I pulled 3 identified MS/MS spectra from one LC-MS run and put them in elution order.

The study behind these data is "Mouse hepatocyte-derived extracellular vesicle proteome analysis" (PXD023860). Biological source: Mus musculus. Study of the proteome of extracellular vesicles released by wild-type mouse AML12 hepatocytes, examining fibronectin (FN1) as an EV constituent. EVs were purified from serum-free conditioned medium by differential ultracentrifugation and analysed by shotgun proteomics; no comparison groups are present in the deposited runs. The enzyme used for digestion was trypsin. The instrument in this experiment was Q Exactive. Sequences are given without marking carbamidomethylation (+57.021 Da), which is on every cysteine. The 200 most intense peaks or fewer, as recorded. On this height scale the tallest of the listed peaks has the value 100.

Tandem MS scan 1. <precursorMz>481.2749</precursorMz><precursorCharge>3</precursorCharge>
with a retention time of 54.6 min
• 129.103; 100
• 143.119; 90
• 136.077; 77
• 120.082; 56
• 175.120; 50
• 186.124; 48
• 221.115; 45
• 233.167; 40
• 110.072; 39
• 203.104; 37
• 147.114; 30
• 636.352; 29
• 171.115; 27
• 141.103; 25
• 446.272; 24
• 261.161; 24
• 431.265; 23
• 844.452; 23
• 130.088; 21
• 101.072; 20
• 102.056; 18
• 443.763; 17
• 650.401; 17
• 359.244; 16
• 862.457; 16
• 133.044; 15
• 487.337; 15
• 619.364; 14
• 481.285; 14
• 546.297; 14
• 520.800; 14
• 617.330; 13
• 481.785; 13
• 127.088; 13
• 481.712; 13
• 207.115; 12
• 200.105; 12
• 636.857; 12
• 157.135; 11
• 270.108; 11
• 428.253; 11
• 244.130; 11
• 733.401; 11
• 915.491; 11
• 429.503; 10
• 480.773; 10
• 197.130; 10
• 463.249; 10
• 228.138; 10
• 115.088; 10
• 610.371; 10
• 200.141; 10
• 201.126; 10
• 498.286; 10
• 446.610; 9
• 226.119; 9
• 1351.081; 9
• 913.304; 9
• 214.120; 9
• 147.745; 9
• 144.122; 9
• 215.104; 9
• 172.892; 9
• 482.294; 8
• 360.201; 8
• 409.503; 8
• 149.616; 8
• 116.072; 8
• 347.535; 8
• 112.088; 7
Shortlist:
  AVLDKAVQADGQVK - 99%
Modifications: none | Calculated monoisotopic mass: 1440.7936 Da | Protein match: Programmed cell death 6-interacting protein (Pdcd6ip, Q9WU78) | Location: 497-510 | Species: Mus musculus
Peak annotations: 101.072 (immonium Q), 129.103 (y1-H2O), 130.088 (y1-NH3), 143.119 (a2), 144.122 (a2 13C), 147.114 (y1), 171.115 (b2), 428.253 (int. LDKA), 431.265 (y4), 546.297 (y5), 617.330 (y6), 636.352 (y12^2), 636.857 (y12^2 13C), 844.452 (y8), 915.491 (y9)

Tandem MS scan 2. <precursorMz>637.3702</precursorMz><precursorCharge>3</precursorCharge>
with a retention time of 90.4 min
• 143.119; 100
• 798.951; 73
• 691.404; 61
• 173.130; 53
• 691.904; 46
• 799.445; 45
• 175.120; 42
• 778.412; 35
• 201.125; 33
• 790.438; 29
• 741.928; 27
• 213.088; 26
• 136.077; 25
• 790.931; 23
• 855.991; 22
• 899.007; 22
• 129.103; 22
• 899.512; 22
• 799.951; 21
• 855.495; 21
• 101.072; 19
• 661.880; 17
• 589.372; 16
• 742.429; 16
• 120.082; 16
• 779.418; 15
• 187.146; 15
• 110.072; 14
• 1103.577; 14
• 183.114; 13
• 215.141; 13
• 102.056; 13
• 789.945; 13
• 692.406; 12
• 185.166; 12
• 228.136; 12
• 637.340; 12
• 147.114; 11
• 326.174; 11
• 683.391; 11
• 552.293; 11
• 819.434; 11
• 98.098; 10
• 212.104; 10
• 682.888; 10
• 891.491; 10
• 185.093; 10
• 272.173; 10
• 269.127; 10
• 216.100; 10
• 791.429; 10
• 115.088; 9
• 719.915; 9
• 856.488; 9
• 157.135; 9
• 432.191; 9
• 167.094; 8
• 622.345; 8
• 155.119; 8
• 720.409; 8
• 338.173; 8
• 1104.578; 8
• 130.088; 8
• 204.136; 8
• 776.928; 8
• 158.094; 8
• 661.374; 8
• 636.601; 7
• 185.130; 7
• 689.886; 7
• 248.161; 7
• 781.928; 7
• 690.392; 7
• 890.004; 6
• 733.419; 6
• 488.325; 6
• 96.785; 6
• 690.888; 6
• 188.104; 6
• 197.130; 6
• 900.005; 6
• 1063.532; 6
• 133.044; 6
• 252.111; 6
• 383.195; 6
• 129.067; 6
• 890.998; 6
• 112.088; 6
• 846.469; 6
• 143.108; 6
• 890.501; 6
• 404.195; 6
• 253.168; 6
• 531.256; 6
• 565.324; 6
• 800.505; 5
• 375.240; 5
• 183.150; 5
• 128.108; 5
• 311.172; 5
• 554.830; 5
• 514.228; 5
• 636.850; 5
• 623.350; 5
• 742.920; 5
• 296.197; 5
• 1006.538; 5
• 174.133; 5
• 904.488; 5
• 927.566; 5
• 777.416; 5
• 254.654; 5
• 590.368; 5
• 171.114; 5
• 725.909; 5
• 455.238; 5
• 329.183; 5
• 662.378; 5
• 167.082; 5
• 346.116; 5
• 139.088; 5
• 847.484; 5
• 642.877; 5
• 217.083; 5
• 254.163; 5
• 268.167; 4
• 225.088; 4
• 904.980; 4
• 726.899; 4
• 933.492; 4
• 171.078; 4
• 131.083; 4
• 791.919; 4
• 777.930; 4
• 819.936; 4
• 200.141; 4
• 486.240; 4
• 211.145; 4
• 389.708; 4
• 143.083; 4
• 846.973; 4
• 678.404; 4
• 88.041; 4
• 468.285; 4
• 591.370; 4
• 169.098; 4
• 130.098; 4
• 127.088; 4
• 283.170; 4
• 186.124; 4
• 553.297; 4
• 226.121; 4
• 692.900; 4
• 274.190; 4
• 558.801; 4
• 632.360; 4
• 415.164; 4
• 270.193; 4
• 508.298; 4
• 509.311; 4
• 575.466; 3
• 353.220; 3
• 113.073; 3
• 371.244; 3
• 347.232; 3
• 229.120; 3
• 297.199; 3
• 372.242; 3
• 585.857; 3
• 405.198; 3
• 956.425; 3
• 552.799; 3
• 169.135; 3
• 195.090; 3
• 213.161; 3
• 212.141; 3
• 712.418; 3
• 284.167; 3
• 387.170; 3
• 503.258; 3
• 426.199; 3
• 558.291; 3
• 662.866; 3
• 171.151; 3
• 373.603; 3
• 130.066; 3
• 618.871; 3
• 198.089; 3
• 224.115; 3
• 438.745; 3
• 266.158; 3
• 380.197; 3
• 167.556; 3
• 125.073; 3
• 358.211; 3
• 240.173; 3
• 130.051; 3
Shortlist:
  LSINTPNSRQPLTITVR - 99%
Modifications: none | Calculated monoisotopic mass: 1909.0745 Da | Protein match: Complement C3 (C3, P01027) | Location: 409-425 | Species: Mus musculus
Peak annotations: 101.072 (immonium Q), 112.088 (immonium R-NH3), 158.094 (y1-NH3), 173.130 (a2), 174.133 (a2 13C), 175.120 (y1), 183.114 (b2-H2O), 201.125 (b2), 274.190 (y2), 296.197 (b3-H2O), 311.172 (int. INT-H2O), 329.183 (int. INT), 358.211 (y3-NH3), 375.240 (y3), 455.238 (int. PNSR), 488.325 (y4), 585.857 (y10^2), 589.372 (y5), 642.877 (y11^2), 661.374 (b12^2), 682.888 (y12-NH3^2), 683.391 (y12-NH3^2 13C), 691.404 (y12^2), 691.904 (y12^2 13C), 692.406 (y12^2 13C2), 733.419 (y13-NH3^2), 741.928 (y13^2), 742.429 (y13^2 13C), 789.945 (y14-H2O^2), 790.438 (y14-NH3^2), 798.951 (y14^2), 799.445 (y14^2 13C), 799.951 (y14^2 13C2), 855.495 (y15^2), 855.991 (y15^2 13C), 856.488 (y15^2 13C2), 890.004 (y16-H2O^2), 890.501 (y16-H2O^2 13C), 890.998 (y16-H2O^2 13C2), 899.007 (y16^2), 899.512 (y16^2 13C), 927.566 (y8)

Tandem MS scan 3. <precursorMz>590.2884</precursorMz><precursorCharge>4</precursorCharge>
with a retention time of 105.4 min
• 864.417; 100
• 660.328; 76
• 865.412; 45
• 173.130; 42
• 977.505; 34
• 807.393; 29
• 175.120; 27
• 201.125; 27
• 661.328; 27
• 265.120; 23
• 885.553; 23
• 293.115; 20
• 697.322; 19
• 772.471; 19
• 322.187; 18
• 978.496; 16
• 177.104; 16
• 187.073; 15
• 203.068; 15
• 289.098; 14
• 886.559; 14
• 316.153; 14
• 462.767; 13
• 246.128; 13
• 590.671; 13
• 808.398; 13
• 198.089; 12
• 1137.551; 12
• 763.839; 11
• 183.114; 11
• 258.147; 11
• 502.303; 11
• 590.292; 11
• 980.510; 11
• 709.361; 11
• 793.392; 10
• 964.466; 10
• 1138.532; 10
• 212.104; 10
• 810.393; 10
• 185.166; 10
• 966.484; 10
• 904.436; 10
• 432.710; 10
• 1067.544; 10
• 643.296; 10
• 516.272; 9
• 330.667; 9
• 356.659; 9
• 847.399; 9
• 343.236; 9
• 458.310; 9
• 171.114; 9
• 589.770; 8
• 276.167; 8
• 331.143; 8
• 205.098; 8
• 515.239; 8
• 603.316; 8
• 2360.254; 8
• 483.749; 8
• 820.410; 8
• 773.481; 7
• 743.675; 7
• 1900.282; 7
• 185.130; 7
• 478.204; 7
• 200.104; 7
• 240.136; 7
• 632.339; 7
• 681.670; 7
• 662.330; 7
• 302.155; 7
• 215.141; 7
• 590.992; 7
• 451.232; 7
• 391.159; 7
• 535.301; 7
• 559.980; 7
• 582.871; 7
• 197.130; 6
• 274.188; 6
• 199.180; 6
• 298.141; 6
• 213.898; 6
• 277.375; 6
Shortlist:
  LSDAGFKLTCQCLGFGSGHFR - 99%
Modifications: only the fixed ones | Calculated monoisotopic mass: 2357.1045 Da | Protein match: Fibronectin (Fn1, P11276) | Location: 2314-2334 | Species: Mus musculus
Peak annotations: 171.114 (int. LG), 173.130 (a2), 175.120 (y1), 177.104 (int. GF-CO), 183.114 (b2-H2O), 187.073 (int. DA), 197.130 (int. LT-H2O), 201.125 (b2), 203.068 (int. SD), 205.098 (int. GF), 215.141 (int. LT), 289.098 (int. CQ), 298.141 (b3-H2O), 302.155 (y5^2), 316.153 (b3), 322.187 (y2), 330.667 (y6^2), 343.236 (int. KLT), 432.710 (y8^2), 516.272 (y4), 590.292 (prec^4), 643.296 (y6-NH3), 660.328 (y6), 661.328 (y6 13C), 662.330 (y6 13C2), 681.670 (y18^3), 763.839 (y13^2), 807.393 (y7), 808.398 (y7 13C), 847.399 (y8-NH3), 864.417 (y8), 977.505 (y9)